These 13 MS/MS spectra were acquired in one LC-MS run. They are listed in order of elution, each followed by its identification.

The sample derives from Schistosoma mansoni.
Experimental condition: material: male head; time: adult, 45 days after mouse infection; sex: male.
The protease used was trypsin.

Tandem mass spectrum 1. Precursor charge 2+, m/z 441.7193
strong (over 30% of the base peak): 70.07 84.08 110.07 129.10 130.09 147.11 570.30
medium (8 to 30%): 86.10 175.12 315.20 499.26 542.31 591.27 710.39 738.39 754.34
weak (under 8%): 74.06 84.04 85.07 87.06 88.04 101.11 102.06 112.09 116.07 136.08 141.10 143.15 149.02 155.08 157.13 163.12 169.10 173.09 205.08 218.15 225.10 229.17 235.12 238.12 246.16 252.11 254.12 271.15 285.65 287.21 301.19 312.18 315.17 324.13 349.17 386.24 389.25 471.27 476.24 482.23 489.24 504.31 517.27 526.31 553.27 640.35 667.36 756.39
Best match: KYDEATR
Assignment confidence: highly likely, 90%
Peaks accounted for:
74.06	immonium T
84.04	immonium E-H2O
84.08	immonium K-NH3
88.04	immonium D
101.11	a1
102.06	immonium E
112.09	immonium R-NH3
136.08	immonium Y
175.12	y1
476.24	y4
591.27	y5
754.34	y6

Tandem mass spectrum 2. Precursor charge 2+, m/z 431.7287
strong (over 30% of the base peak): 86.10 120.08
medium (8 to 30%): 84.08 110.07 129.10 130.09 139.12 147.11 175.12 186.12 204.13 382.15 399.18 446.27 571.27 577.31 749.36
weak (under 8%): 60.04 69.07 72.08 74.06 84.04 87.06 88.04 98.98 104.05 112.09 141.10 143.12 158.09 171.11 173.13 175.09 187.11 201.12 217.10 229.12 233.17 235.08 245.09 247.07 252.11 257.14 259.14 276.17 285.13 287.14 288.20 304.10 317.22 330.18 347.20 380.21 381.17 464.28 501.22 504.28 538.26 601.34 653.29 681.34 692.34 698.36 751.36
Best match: IGDMVATR
Assignment confidence: highly likely, 90%
Peaks accounted for:
72.08	immonium V
74.06	immonium T
86.10	immonium L/I
88.04	immonium D
104.05	immonium M
112.09	immonium R-NH3
143.12	a2
158.09	y1-NH3
171.11	b2
175.12	y1
247.07	int DM
259.14	y2-NH3
276.17	y2
304.10	int GDM
330.18	y3-NH3
347.20	y3
399.18	b4-H2O
446.27	y4
577.31	y5
692.34	y6
749.36	y7

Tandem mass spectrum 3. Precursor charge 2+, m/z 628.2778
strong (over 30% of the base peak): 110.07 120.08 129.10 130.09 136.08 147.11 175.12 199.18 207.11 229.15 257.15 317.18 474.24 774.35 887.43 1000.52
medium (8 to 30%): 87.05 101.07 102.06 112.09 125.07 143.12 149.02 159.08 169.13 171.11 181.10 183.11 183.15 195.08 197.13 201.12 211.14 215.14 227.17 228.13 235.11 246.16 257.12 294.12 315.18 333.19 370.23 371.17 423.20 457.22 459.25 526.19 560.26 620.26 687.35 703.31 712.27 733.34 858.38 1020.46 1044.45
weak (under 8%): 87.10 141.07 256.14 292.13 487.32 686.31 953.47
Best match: NPWGDSHEWK
Assignment confidence: highly likely, 90%
Peaks accounted for:
87.05	a1
102.06	immonium E
110.07	immonium H
129.10	y1-H2O
130.09	y1-NH3
147.11	y1
195.08	b2-NH3
333.19	y2
858.38	y7
1044.45	y8

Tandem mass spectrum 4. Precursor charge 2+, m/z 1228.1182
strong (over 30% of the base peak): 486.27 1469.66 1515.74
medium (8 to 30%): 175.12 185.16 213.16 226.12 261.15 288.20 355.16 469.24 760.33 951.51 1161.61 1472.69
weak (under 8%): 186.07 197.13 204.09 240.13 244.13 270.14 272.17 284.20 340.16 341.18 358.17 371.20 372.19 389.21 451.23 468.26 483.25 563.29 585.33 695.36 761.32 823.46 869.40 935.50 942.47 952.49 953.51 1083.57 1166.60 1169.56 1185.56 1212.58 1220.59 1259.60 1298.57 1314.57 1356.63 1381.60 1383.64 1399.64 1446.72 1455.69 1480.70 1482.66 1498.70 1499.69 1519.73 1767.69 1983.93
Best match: VIASTPAADKEEQDSNLTVPQNK
Assignment confidence: highly likely, 90%
Peaks accounted for:
185.16	a2
213.16	b2
240.13	int PAA
244.13	y2-NH3
261.15	y2
270.14	int TPA
284.20	b3
340.16	int PQN
341.18	int TPAA
355.16	int PAAD
372.19	y3-NH3
389.21	y3
468.26	y4-H2O
469.24	y4-NH3
483.25	int PAADK
486.27	y4
585.33	y5
1083.57	b11
1455.69	b14

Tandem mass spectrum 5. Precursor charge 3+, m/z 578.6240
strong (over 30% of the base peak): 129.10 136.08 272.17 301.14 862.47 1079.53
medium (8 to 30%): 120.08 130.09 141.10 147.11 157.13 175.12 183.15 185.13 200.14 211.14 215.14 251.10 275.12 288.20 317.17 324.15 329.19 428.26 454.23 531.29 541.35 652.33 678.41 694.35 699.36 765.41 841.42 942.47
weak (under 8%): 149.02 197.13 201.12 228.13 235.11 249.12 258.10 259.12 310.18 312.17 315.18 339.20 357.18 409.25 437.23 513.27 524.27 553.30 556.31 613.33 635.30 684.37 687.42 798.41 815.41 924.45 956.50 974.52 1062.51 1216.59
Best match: YKDFTNSAEHIVPGR
Assignment confidence: highly likely, 90%
Peaks accounted for:
136.08	immonium Y
175.12	y1
312.17	y3-NH3
329.19	y3
428.26	y4
524.27	y14³⁺
541.35	y5
678.41	y6

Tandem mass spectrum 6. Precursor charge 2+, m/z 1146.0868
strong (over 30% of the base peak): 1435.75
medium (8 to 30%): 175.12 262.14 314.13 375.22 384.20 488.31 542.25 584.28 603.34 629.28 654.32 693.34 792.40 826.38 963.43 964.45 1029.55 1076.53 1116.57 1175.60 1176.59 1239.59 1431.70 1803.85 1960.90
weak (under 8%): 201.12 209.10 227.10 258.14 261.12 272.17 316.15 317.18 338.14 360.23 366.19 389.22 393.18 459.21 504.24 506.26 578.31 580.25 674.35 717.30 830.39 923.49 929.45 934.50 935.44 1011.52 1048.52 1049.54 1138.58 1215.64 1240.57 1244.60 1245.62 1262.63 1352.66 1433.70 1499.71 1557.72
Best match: FVHAENQHLVSPESLDLLDK
Assignment confidence: almost certain, 99%
Peaks accounted for:
262.14	y2
314.13	int SPE
316.15	int SLD
338.14	int HAE
366.19	b3-H2O
375.22	y3
384.20	b3
488.31	y4
542.25	int PESLD
584.28	b5
603.34	y5
826.38	b7
935.44	a8
963.43	b8
1011.52	y9-H2O
1029.55	y9
1048.52	a9
1076.53	b9
1116.57	y10
1175.60	b10
1215.64	y11
1244.60	b11-H2O
1245.62	b11-NH3
1262.63	b11
1557.72	b14-H2O
1803.85	b16

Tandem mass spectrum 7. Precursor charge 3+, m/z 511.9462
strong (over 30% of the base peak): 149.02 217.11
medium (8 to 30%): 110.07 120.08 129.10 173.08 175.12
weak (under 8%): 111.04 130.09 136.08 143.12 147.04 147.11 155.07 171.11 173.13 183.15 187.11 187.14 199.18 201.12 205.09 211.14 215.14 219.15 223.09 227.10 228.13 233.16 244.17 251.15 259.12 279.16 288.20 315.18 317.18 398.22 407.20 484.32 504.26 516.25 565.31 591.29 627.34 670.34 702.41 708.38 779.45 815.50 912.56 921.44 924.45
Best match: LFLHVYGLSPTMR
Assignment confidence: highly likely, 90%
Peaks accounted for:
110.07	immonium H
120.08	immonium F
136.08	immonium Y
175.12	y1
233.16	a2
407.20	y3
504.26	y4
591.29	y5
924.45	y8

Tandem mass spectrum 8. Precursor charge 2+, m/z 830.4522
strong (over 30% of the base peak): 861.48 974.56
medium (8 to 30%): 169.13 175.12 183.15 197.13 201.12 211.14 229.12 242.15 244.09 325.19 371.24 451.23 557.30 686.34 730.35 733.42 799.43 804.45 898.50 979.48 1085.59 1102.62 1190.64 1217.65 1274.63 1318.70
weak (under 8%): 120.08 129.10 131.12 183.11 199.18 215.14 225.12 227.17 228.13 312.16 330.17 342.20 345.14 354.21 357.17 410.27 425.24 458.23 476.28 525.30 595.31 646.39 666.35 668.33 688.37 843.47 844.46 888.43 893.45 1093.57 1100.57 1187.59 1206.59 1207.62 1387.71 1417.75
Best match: LDLTDQIGASGISTIR
Assignment confidence: almost certain, 99%
Peaks accounted for:
175.12	y1
197.13	int LT-H2O
201.12	a2
215.14	int LT
229.12	b2
242.15	int QI
244.09	int DQ
312.16	int DLT-H2O
330.17	int DLT
342.20	b3
345.14	int TDQ
357.17	int DQI
371.24	y3-H2O
425.24	b4-H2O
458.23	int LTDQ
476.28	y4
646.39	y6
668.33	b6-H2O
686.34	b6
733.42	y7
799.43	b7
804.45	y8
843.47	y9-H2O
844.46	y9-NH3
861.48	y9
974.56	y10
1085.59	y11-NH3
1102.62	y11
1217.65	y12
1318.70	y13

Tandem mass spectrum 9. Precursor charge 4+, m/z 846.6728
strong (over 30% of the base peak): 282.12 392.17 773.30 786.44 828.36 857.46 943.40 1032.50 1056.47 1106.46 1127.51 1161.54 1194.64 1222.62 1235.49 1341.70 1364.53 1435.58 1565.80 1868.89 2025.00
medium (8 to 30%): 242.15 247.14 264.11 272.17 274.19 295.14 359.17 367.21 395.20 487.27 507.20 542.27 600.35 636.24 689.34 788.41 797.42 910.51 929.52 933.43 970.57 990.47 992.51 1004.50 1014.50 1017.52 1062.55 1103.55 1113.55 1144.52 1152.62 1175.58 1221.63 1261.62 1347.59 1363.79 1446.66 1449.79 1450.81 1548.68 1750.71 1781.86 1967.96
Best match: IDEFKNEGVEVVGVSTDSHFSHLAWINTPR
Assignment confidence: almost certain, 99%
Peaks accounted for:
272.17	y2
487.27	y4
600.35	y5
786.44	y6
857.46	y7
933.43	b8
1004.50	b27³⁺
1014.50	b9-H2O
1032.50	b9
1062.55	y19²⁺
1103.55	y20-NH3²⁺
1144.52	b10-NH3
1161.54	b10
1194.64	y10
1341.70	y11
1565.80	y13
1781.86	y15
1868.89	y16
1967.96	y17
2025.00	y18

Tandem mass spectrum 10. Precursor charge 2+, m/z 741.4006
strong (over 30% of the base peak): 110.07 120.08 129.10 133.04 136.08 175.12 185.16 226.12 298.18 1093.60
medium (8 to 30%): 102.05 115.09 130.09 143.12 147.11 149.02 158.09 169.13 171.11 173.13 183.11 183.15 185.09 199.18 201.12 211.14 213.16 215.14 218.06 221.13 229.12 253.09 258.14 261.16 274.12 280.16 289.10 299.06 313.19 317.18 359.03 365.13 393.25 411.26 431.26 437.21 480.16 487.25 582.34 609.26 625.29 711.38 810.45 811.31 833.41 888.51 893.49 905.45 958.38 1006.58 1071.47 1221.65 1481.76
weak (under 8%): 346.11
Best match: VPQSLM[Oxidation]VEFFIR
Assignment confidence: highly likely, 90%
Peaks accounted for:
102.05	immonium E
120.08	immonium F
158.09	y1-NH3
169.13	a2
175.12	y1
582.34	y4
711.38	y5
810.45	y6
893.49	y7-CH4SO
1006.58	y8-CH4SO
1093.60	y9-CH4SO
Probably mixed in: SPLIIFSDGDFDR (2+, m/z 741.37): b2 185.09, b3 298.18, b4 411.26, y3 437.21, y5 609.26, y8 958.38, y9 1071.47

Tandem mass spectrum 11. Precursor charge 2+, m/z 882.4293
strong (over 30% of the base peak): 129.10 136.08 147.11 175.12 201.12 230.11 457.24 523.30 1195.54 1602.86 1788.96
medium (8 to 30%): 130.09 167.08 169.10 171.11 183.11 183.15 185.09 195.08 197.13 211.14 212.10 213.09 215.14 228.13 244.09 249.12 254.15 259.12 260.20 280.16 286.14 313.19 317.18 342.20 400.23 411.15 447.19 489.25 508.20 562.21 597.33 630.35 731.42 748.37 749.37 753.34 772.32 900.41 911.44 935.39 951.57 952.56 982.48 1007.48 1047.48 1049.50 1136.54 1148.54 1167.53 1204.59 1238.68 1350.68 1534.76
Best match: TQPSFDDLESELAALK
Assignment confidence: highly likely, 90%
Peaks accounted for:
129.10	y1-H2O
130.09	y1-NH3
147.11	y1
212.10	b2-H2O
213.09	b2-NH3
230.11	b2
260.20	y2
731.42	y7
1350.68	y12
1534.76	y14

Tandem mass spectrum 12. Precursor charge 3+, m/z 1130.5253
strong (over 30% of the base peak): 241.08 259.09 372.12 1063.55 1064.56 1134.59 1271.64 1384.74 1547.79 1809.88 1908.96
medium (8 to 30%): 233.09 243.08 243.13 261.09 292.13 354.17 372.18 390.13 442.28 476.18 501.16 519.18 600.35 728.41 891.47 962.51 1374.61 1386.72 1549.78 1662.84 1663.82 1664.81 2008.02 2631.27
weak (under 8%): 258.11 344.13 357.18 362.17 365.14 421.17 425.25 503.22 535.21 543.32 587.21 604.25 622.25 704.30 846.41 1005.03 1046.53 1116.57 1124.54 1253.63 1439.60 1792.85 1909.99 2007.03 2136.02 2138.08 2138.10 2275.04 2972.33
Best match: EMEEIESNYQEVVFDYLHATAYQGTPLGR
Assignment confidence: almost certain, 99%
Peaks accounted for:
233.09	a2
241.08	int EE-H2O
243.08	b2-H2O
243.13	int EI
258.11	int QE
259.09	int EE
261.09	b2
292.13	int YQ
354.17	int EEI-H2O
357.18	int QEV
362.17	int VFD
365.14	int SNY
372.12	b3-H2O
372.18	int EEI
390.13	b3
421.17	int YQE
425.25	y4-NH3
442.28	y4
501.16	b4-H2O
503.22	int MEEI
519.18	b4
535.21	int NYQE
543.32	y5
600.35	y6
728.41	y7
891.47	y8
962.51	y9
1046.53	y10-NH3
1063.55	y10
1116.57	y11-H2O
1124.54	parent-H2O³⁺
1134.59	y11
1253.63	y12-H2O
1271.64	y12
1384.74	y13
1547.79	y14
1662.84	y15
1792.85	y16-NH3
1809.88	y16
1908.96	y17
2008.02	y18

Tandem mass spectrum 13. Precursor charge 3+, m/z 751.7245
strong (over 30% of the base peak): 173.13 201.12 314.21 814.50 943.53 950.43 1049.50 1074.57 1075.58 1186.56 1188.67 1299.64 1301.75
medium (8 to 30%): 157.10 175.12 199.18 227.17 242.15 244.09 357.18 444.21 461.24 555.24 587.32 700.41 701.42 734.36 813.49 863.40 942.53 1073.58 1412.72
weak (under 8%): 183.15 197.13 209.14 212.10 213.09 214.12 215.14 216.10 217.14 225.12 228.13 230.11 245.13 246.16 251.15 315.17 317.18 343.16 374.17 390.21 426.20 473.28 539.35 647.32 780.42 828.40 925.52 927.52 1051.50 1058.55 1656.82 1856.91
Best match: GVLQTVNEILHVSESWASQR
Assignment confidence: almost certain, 99%
Peaks accounted for:
157.10	b2
175.12	y1
315.17	int TVN
343.16	int VNE
357.18	int NEI
390.21	y3
444.21	int TVNE
461.24	y4
647.32	y5
734.36	y6
828.40	y14²⁺
863.40	y7
950.43	y8
1049.50	y9
1186.56	y10
1299.64	y11
1412.72	y12